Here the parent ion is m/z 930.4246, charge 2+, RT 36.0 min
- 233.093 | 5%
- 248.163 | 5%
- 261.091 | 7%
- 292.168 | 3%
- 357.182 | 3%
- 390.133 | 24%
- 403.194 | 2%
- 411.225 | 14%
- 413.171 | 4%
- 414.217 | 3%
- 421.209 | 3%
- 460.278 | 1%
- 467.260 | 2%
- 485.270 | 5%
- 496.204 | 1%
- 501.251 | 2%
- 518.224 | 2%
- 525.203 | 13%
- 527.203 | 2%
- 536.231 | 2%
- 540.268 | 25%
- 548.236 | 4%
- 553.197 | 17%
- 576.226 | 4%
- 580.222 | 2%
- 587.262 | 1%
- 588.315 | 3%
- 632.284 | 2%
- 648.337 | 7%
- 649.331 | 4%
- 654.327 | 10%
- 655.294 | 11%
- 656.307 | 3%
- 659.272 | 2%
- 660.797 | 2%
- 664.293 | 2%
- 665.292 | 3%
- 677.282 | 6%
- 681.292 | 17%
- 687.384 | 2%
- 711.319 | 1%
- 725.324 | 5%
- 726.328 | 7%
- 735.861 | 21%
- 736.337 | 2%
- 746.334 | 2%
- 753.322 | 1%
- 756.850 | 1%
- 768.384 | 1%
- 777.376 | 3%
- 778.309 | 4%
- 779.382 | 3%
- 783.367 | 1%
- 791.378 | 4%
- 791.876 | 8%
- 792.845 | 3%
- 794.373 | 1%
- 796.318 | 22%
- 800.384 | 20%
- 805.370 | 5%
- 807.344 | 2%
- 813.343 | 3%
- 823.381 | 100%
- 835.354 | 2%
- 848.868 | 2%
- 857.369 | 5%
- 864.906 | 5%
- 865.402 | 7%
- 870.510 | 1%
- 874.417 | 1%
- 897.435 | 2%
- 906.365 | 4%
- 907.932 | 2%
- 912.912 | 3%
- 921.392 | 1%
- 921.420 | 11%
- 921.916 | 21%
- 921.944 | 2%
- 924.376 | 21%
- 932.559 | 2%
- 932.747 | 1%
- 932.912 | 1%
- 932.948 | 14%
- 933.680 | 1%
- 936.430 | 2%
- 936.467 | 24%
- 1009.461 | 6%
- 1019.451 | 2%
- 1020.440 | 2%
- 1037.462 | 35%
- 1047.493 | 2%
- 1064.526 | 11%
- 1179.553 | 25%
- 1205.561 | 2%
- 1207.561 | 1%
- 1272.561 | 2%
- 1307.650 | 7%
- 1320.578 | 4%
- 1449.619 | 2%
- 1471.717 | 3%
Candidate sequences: unidentified
Measured neutral mass: 1858.835 Da

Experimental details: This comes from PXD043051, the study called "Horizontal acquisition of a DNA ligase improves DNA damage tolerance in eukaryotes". Sample from Adineta vaga. Experimental condition: material: whole animal soluble protein extract. Digestion was done with trypsin. The instrument in this experiment was timsTOF Pro.